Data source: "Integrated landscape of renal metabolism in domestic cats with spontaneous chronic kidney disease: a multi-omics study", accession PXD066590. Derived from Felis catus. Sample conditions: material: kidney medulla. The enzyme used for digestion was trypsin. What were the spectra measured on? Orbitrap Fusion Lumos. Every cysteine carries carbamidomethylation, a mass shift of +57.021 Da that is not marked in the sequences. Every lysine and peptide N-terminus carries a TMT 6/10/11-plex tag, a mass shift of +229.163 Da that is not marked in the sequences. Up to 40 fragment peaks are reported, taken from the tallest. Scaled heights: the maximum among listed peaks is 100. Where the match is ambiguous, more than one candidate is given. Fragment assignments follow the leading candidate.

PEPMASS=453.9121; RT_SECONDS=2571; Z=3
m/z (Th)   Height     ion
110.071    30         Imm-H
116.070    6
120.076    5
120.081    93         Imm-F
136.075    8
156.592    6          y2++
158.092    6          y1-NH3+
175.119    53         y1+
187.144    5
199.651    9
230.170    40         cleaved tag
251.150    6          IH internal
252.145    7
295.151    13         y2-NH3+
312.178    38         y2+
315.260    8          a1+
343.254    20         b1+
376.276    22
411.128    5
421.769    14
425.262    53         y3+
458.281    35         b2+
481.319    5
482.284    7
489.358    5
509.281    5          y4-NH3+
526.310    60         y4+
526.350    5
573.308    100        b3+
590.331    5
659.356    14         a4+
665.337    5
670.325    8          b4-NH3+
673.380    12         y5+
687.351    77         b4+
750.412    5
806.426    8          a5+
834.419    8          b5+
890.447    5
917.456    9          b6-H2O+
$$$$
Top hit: LDDNFTIHR, secure, 99%
Calculated monoisotopic mass: 1358.7146 Da | Bonds covered: 8 of 8 | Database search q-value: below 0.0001 | Protein: von Willebrand factor A domain containing 5A (VWA5A, A0ABI7Z450) | Residues: 539-547 | Precursor neutral mass: 1358.714 Da